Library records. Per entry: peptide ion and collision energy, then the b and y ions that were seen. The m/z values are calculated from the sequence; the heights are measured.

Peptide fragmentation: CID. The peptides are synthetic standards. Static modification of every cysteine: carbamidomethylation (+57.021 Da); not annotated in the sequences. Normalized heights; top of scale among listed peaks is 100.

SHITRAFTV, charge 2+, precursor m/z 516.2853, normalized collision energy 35
219.134 11 y(2)
220.119 1 b(4)²⁺
225.098 63 b(2)
297.174 1 y(5)²⁺
298.169 1 b(5)²⁺
333.688 4 b(6)²⁺
338.182 30 b(3)
366.202 3 y(3)
404.240 1 y(7)²⁺
407.222 26 b(7)²⁺
437.239 1 y(4)
439.230 5 b(4)
457.746 100 b(8)²⁺
472.769 15 y(8)²⁺
593.341 7 y(5)
595.331 5 b(5)
666.368 9 b(6)
694.388 47 y(6)
807.472 81 y(7)
813.437 22 b(7)
914.484 6 b(8)

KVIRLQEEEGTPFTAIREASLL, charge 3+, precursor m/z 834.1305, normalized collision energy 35
245.186 5 y(2)
249.182 1 b(4)²⁺
332.218 5 y(3)
341.255 1 b(3)
369.753 3 b(6)²⁺
401.245 3 y(7)²⁺
403.255 3 y(4)
434.274 2 b(7)²⁺
487.287 6 y(9)²⁺
497.356 2 b(4)
498.795 9 b(8)²⁺
532.298 4 y(5)
563.317 15 b(9)²⁺
591.828 15 b(10)²⁺
609.348 62 y(11)²⁺
610.440 15 b(5)
642.351 100 b(11)²⁺
688.383 34 y(13)²⁺
688.399 34 y(6)
690.878 13 b(12)²⁺
738.498 16 b(6)
752.904 91 y(14)²⁺
764.412 29 b(13)²⁺
801.483 30 y(7)
814.936 52 b(14)²⁺
817.425 23 y(15)²⁺
850.454 12 b(15)²⁺
867.541 5 b(7)
872.520 30 y(8)
881.947 4 y(16)²⁺
906.996 34 b(16)²⁺
973.568 55 y(9)
985.047 18 b(17)²⁺
996.584 10 b(8)
1002.518 7 y(18)²⁺
1049.568 21 b(18)²⁺
1080.568 4 y(19)²⁺
1085.087 77 b(19)²⁺
1120.636 40 y(10)
1125.626 11 b(9)
1128.603 80 b(20)²⁺
1137.110 16 y(20)²⁺
1182.648 11 b(10)
1185.145 76 b(21)²⁺
1186.645 33 y(21)²⁺
1217.689 93 y(11)
1283.695 40 b(11)
1318.737 4 y(12)
1375.758 9 y(13)
1380.748 1 b(12)
1504.801 1 y(14)
1527.817 1 b(13)
1628.864 1 b(14)
1633.843 1 y(15)
1699.901 1 b(15)

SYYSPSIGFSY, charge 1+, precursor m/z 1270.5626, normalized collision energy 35
414.166 1 b(3)
416.182 1 y(3)
473.203 1 y(4)
501.198 3 b(4)
586.287 7 y(5)
598.251 2 b(5)
673.319 2 y(6)
685.283 3 b(6)
770.372 100 y(7)
798.367 19 b(7)
855.388 7 b(8)
857.404 39 y(8)
1002.457 33 b(9)
1020.467 14 y(9)
1089.489 23 b(10)
1183.531 1 y(10)

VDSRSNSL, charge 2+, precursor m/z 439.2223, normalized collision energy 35
132.102 12 y(1)
215.103 41 b(2)
219.134 27 y(2)
302.135 13 b(3)
330.159 21 b(6)²⁺
332.175 7 y(6)²⁺
333.177 8 y(3)
373.675 100 b(7)²⁺
420.209 21 y(4)
458.236 16 b(4)
545.268 14 b(5)
576.310 6 y(5)
659.311 25 b(6)
663.342 80 y(6)
746.343 33 b(7)
778.369 31 y(7)

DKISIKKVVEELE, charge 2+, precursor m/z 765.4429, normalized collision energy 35
244.129 3 b(2)
261.145 3 y(2)
343.216 1 b(6)²⁺
357.213 8 b(3)
390.187 1 y(3)
407.263 1 b(7)²⁺
423.234 1 y(7)²⁺
444.245 4 b(4)
487.282 1 y(8)²⁺
506.332 3 b(9)²⁺
519.230 3 y(4)
543.824 1 y(9)²⁺
557.329 10 b(5)
570.853 7 b(10)²⁺
587.340 1 y(10)²⁺
618.298 5 y(5)
635.374 19 b(11)²⁺
643.882 12 y(11)²⁺
685.424 6 b(6)
691.916 100 b(12)²⁺
707.929 35 y(12)²⁺
717.367 2 y(6)
813.519 5 b(7)
845.461 11 y(7)
912.588 11 b(8)
973.556 14 y(8)
1011.656 19 b(9)
1086.641 5 y(9)
1140.699 14 b(10)
1173.672 18 y(10)
1269.741 5 b(11)
1286.757 5 y(11)
1382.825 1 b(12)
1414.852 1 y(12)

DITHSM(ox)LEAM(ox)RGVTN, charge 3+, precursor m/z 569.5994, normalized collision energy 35
229.118 2 b(2)
234.108 11 y(2)
234.116 11 b(4)²⁺
273.653 1 y(5)²⁺
330.166 1 b(3)
333.177 1 y(3)
347.171 1 y(6)²⁺
351.150 1 b(6)²⁺
382.690 3 y(7)²⁺
390.198 3 y(4)
407.692 2 b(7)²⁺
447.211 3 y(8)²⁺
467.225 1 b(4)
472.213 11 b(8)²⁺
503.753 7 y(9)²⁺
507.732 6 b(9)²⁺
546.299 5 y(5)
554.257 8 b(5)
577.271 1 y(10)²⁺
581.249 2 b(10)²⁺
620.787 1 y(11)²⁺
659.300 9 b(11)²⁺
687.811 5 b(12)²⁺
689.316 2 y(12)²⁺
693.335 6 y(6)
701.292 2 b(6)
737.345 100 b(13)²⁺
739.840 10 y(13)²⁺
764.372 7 y(7)
787.869 71 b(14)²⁺
796.382 2 y(14)²⁺
814.376 2 b(7)
893.415 1 y(8)
943.419 2 b(8)
1006.499 1 y(9)
1014.456 1 b(9)
1153.534 1 y(10)

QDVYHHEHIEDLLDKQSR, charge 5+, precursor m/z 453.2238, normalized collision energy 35
131.579 1 y(2)²⁺
173.440 1 y(4)³⁺
175.119 2 y(1)
195.608 7 y(3)²⁺
244.093 5 b(2)
249.477 2 y(6)³⁺
259.656 23 y(4)²⁺
262.151 11 y(2)
287.171 1 y(7)³⁺
317.169 8 y(5)²⁺
322.145 2 b(5)²⁺
325.514 3 y(8)³⁺
343.161 2 b(3)
349.486 2 b(8)³⁺
368.528 3 y(9)³⁺
373.711 30 y(6)²⁺
387.181 3 b(9)³⁺
390.210 29 y(3)
406.223 100 y(10)³⁺
451.909 1 y(11)³⁺
468.537 1 b(11)³⁺
487.767 54 y(8)²⁺
494.923 1 y(12)³⁺
506.225 58 b(4)
506.232 58 b(12)³⁺
518.305 7 y(4)
523.726 7 b(8)²⁺
580.268 5 b(9)²⁺
582.269 4 b(14)³⁺
586.296 6 y(14)³⁺
608.830 9 y(10)²⁺
633.331 5 y(5)
640.650 4 y(15)³⁺
643.283 2 b(5)
667.654 1 b(16)³⁺
673.673 1 y(16)³⁺
677.360 3 y(11)²⁺
696.664 1 b(17)³⁺
702.302 4 b(11)²⁺
741.881 3 y(12)²⁺
746.416 1 y(6)
758.844 3 b(12)²⁺
780.342 1 b(6)
810.410 1 y(13)²⁺
815.386 1 b(13)²⁺
859.500 1 y(7)
872.900 2 b(14)²⁺
909.385 1 b(7)
960.472 1 y(15)²⁺
974.527 1 y(8)
1000.977 1 b(16)²⁺
1046.444 1 b(8)
1103.569 1 y(9)

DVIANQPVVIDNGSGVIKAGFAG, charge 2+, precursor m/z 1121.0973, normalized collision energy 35
328.187 2 b(3)
351.166 1 y(4)
399.224 7 b(4)
422.203 6 y(5)
482.267 1 y(11)²⁺
513.267 6 b(5)
539.288 2 y(12)²⁺
550.298 34 y(6)
641.325 31 b(6)
653.344 1 y(14)²⁺
663.382 20 y(7)
738.378 2 b(7)
752.412 3 y(16)²⁺
762.451 5 y(8)
800.938 7 y(17)²⁺
819.472 21 y(9)
837.446 14 b(8)
864.968 9 y(18)²⁺
906.504 6 y(10)
910.499 3 b(18)²⁺
921.989 13 y(19)²⁺
936.515 31 b(9)
946.018 11 b(19)²⁺
957.508 32 y(20)²⁺
963.526 16 y(11)
974.529 14 b(20)²⁺
1014.050 26 y(21)²⁺
1048.063 25 b(21)²⁺
1049.599 30 b(10)
1063.584 21 y(22)²⁺
1077.569 24 y(12)
1083.581 59 b(22)²⁺
1164.626 5 b(11)
1192.596 79 y(13)
1278.669 6 b(12)
1305.680 75 y(14)
1335.690 3 b(13)
1404.748 40 y(15)
1422.722 6 b(14)
1479.744 3 b(15)
1503.817 4 y(16)
1578.812 12 b(16)
1600.869 100 y(17)
1691.896 22 b(17)
1728.928 11 y(18)
1819.991 11 b(18)
1842.971 6 y(19)
1891.028 2 b(19)
1914.008 1 y(20)
1948.050 1 b(20)

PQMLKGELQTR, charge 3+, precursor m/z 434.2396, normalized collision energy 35
175.119 2 y(1)
226.119 27 b(2)
259.158 4 y(4)²⁺
276.167 7 y(2)
299.673 2 b(5)²⁺
323.680 1 y(5)²⁺
328.183 1 b(6)²⁺
352.190 2 y(6)²⁺
357.159 11 b(3)
392.705 6 b(7)²⁺
404.225 17 y(3)
416.238 18 y(7)²⁺
449.247 2 b(8)²⁺
470.243 11 b(4)
472.780 12 y(8)²⁺
513.276 2 b(9)²⁺
517.309 22 y(4)
538.300 100 y(9)²⁺
563.800 2 b(10)²⁺
598.338 5 b(5)
602.329 54 y(10)²⁺
646.352 5 y(5)
655.360 1 b(6)
703.373 27 y(6)
784.402 1 b(7)
831.468 3 y(7)
897.486 1 b(8)
944.552 1 y(8)
1075.593 1 y(9)

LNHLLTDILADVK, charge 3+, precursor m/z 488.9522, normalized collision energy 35
147.113 1 y(1)
183.100 1 b(3)²⁺
216.626 1 y(4)²⁺
228.134 3 b(2)
239.642 1 b(4)²⁺
246.181 30 y(2)
273.168 7 y(5)²⁺
346.708 4 b(6)²⁺
361.208 8 y(3)
365.193 1 b(3)
432.245 70 y(4)
460.764 37 b(8)²⁺
478.277 5 b(4)
494.290 1 y(9)²⁺
517.306 19 b(9)²⁺
545.329 100 y(5)
550.832 1 y(10)²⁺
552.824 4 b(10)²⁺
591.361 13 b(5)
610.338 22 b(11)²⁺
619.361 1 y(11)²⁺
658.413 16 y(6)
676.383 3 y(12)²⁺
692.409 9 b(6)
773.440 13 y(7)
807.436 29 b(7)
874.488 4 y(8)
920.520 22 b(8)
987.572 1 y(9)
1033.604 1 b(9)
1100.656 1 y(10)
1219.668 1 b(11)

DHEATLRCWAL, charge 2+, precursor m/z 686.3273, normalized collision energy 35
203.139 1 y(2)
253.093 9 b(2)
334.156 1 b(6)²⁺
353.179 1 y(5)²⁺
382.136 9 b(3)
389.218 1 y(3)
412.206 1 b(7)²⁺
453.173 5 b(4)
460.245 2 y(7)²⁺
492.222 5 b(8)²⁺
549.249 5 y(4)
554.221 6 b(5)
585.261 43 b(9)²⁺
620.780 100 b(10)²⁺
628.814 32 y(10)²⁺
667.305 10 b(6)
705.350 10 y(5)
818.434 8 y(6)
823.406 8 b(7)
919.482 16 y(7)
983.436 8 b(8)
990.519 20 y(8)
1119.562 17 y(9)
1169.516 1 b(9)
1240.553 1 b(10)

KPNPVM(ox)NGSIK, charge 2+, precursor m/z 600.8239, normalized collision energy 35
226.155 17 b(2)
259.650 1 y(5)²⁺
260.197 6 y(2)
333.168 1 y(6)²⁺
340.198 5 b(3)
342.181 1 b(6)²⁺
347.229 3 y(3)
399.202 3 b(7)²⁺
404.250 4 y(4)
431.229 10 y(8)²⁺
437.251 8 b(4)
471.229 4 b(9)²⁺
488.250 22 y(9)²⁺
518.293 8 y(5)
527.771 6 b(10)²⁺
536.776 100 y(10)²⁺
665.329 24 y(6)
683.354 3 b(6)
764.397 4 y(7)
797.397 17 b(7)
854.419 3 b(8)
861.450 61 y(8)
941.451 13 b(9)
975.493 33 y(9)
1054.535 32 b(10)
1072.546 25 y(10)

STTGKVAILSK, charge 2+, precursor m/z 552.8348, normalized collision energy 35
189.087 5 b(2)
234.145 24 y(2)
238.129 1 b(5)²⁺
266.179 1 y(5)²⁺
290.135 1 b(3)
323.182 1 b(7)²⁺
347.156 23 b(4)
347.229 23 y(3)
379.724 4 b(8)²⁺
379.760 4 y(7)²⁺
408.271 5 y(8)²⁺
436.266 2 b(9)²⁺
458.795 100 y(9)²⁺
460.313 13 y(4)
475.251 6 b(5)
479.782 2 b(10)²⁺
509.319 18 y(10)²⁺
531.350 33 y(5)
574.320 12 b(6)
630.419 43 y(6)
645.357 10 b(7)
758.441 40 b(8)
758.513 40 y(7)
815.535 40 y(8)
871.525 36 b(9)
916.583 33 y(9)
958.557 18 b(10)
1017.630 1 y(10)

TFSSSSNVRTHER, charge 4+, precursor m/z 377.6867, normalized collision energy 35
147.745 1 y(3)³⁺
152.584 1 y(2)²⁺
175.119 3 y(1)
181.428 1 y(4)³⁺
221.114 29 y(3)²⁺
233.461 1 y(5)³⁺
249.123 15 b(2)
266.484 1 y(6)³⁺
271.638 1 y(4)²⁺
304.498 1 y(7)³⁺
333.509 2 y(8)³⁺
336.155 1 b(3)
349.688 2 y(5)²⁺
362.520 6 y(9)³⁺
391.530 3 y(10)³⁺
399.222 3 y(6)²⁺
420.541 100 y(11)³⁺
423.187 1 b(4)
441.220 1 y(3)
445.209 1 b(12)³⁺
456.244 6 y(7)²⁺
469.564 5 y(12)³⁺
499.760 3 y(8)²⁺
510.219 1 b(5)
534.259 1 b(10)²⁺
542.268 1 y(4)
543.276 17 y(9)²⁺
597.251 1 b(6)
602.789 1 b(11)²⁺
630.308 1 y(11)²⁺
698.369 1 y(5)
711.294 1 b(7)
810.363 1 b(8)
911.481 1 y(7)